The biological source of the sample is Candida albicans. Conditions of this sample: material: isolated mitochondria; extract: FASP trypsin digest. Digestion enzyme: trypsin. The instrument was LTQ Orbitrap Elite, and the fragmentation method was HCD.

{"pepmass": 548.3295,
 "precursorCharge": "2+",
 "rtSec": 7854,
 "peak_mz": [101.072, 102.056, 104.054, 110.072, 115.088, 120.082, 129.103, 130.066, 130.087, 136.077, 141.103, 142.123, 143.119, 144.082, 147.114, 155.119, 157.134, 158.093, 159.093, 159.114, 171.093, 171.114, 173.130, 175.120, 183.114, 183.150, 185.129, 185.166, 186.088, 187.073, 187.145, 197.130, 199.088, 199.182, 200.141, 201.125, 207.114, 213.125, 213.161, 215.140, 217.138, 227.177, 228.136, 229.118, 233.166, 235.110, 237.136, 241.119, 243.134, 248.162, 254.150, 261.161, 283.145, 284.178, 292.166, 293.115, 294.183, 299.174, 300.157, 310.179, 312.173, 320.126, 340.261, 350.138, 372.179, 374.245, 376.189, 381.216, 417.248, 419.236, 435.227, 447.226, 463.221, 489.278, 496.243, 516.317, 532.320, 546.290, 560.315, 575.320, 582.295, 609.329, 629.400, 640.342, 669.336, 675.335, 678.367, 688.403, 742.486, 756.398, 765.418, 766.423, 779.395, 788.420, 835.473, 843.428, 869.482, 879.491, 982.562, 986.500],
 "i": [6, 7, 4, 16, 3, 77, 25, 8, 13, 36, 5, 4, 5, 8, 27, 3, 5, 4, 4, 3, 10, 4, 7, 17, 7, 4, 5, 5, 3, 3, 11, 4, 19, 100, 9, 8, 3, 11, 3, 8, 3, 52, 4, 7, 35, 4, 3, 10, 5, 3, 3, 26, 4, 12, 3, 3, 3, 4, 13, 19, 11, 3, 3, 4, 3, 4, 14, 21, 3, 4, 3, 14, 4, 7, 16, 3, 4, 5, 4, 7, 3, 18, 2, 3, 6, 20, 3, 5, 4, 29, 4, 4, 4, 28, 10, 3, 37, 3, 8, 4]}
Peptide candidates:
1. LLLFLDAYK, probability 99%
Monoisotopic mass: 1094.6376 Da; Precursor mass error: +6.3 ppm; Matched intensity: 60%; Species: Candida albicans; Precursor neutral mass: 1094.644 Da; Residues whose order the peaks leave open: none
Peak annotations:
- 147.114: y1
- 310.179: y2
- 381.216: y3
- 496.243: y4
- 609.329: y5
- 756.398: y6
- 869.482: y7
- 982.562: y8
- 227.177: b2
- 340.261: b3
- 129.103: y1-H2O
- 130.087: y1-NH3
- 292.166: y2-H2O
- 199.182: a2
- 187.073: int(DA)
- 201.125: int(LD-CO)
- 207.114: int(AY-CO)
- 229.118: int(LD)
- 233.166: int(LF-CO)
- 235.110: int(AY)
- 261.161: int(LF)
- 300.157: int(LDA)
- 350.138: int(DAY)
- 374.245: int(LLF)
- 376.189: int(FLD)
- 447.226: int(FLDA)
- 463.221: int(LDAY)
- 489.278: int(LFLD)
- 120.082: imm(F)
- 136.077: imm(Y)